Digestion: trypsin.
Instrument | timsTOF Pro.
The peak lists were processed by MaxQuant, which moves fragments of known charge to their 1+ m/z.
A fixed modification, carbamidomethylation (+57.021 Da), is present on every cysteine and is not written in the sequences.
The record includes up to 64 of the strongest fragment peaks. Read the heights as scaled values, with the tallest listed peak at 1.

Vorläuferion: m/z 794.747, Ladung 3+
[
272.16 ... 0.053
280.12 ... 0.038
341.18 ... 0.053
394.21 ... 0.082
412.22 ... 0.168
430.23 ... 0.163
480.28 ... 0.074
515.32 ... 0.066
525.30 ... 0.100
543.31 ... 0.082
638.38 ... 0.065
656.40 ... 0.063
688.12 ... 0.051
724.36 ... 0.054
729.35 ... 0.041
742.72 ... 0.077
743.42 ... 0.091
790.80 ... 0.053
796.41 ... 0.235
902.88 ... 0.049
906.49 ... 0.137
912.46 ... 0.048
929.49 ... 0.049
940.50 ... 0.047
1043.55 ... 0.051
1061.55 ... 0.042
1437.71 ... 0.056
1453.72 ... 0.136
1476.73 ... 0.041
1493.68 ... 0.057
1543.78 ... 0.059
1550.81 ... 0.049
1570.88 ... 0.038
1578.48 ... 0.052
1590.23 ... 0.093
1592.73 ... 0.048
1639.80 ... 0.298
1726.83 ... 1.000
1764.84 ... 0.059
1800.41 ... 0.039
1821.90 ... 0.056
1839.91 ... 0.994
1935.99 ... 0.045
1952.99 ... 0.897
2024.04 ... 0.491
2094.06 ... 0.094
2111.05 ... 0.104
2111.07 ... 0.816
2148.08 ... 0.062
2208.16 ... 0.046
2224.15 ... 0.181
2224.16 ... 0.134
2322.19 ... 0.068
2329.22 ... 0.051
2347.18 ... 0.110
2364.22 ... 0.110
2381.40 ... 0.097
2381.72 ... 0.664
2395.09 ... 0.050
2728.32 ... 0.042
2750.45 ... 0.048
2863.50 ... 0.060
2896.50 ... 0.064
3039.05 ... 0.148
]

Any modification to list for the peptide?
No reportable modification.

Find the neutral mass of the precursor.
From (m/z − 1.00728) × 3 we get 2381.219 Da.

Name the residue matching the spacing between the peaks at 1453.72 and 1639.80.
Spacing 186.08 -> tryptophan (W), residue mass 186.08.

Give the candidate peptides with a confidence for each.
GTLSALLSWCHLHGNSSTLISK
Match probability: 0.99

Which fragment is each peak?
1726.83 is y15, 1839.91 is y16, 1952.99 is y17, 2111.07 is y19, 2024.04 is y18, 1639.80 is y14, 2224.15 is y20, 412.22 is b5-H2O, 430.23 is b5, 906.49 is y9, 1453.72 is y13, 525.30 is b6-H2O, 743.42 is b8, 543.31 is b6, 515.32 is a6, 638.38 is b7-H2O, 656.40 is b7, 341.18 is b4-H2O, 272.16 is b3, 1043.55 is y10, 1476.73 is b13